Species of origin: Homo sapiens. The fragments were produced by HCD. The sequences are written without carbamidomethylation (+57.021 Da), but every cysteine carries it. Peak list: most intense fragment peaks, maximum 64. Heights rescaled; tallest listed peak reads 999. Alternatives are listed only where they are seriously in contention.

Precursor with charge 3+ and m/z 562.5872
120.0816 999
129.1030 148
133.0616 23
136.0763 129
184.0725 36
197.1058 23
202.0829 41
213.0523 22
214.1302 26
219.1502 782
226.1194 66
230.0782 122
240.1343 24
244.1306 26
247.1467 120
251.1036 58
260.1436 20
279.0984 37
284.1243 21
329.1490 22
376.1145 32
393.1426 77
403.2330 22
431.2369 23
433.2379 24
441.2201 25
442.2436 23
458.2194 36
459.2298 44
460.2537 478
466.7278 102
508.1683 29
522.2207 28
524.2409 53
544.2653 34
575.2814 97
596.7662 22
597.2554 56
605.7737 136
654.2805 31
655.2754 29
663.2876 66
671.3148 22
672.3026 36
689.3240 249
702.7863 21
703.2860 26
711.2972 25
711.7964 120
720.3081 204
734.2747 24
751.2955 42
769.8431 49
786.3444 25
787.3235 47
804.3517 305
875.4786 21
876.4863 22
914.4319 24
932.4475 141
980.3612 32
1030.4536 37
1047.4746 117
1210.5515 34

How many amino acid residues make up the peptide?
A total of 14 residues.

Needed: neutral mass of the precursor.
Neutral mass = 3 × (m/z − 1.00728) = 1684.740 Da.

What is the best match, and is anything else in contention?
  FVNDYDKDNDGRLD (99%)

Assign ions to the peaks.
120.0816 -> imm(F); 136.0763 -> imm(Y); 202.0829 -> int. ND-CO; 214.1302 -> int. GR; 219.1502 -> a2; 230.0782 -> int. ND; 244.1306 -> int. DK; 247.1467 -> b2; 251.1036 -> int. DY-CO; 279.0984 -> int. DY; 329.1490 -> int. VND; 393.1426 -> int. NDY; 403.2330 -> y3; 442.2436 -> y4-H2O; 460.2537 -> y4; 466.7278 -> y8++; 508.1683 -> int. NDYD; 522.2207 -> int. DYDK; 524.2409 -> y9++; 575.2814 -> y5; 596.7662 -> y10-H2O++; 597.2554 -> y10-NH3++; 605.7737 -> y10++; 654.2805 -> y11-H2O++; 663.2876 -> y11++; 671.3148 -> y6-H2O; 672.3026 -> y6-NH3; 689.3240 -> y6; 711.7964 -> b12-NH3++; 769.8431 -> y13++; 786.3444 -> y7-H2O; 787.3235 -> y7-NH3; 804.3517 -> y7; 914.4319 -> y8-H2O; 932.4475 -> y8; 1030.4536 -> y9-NH3; 1047.4746 -> y9

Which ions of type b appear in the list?
b2.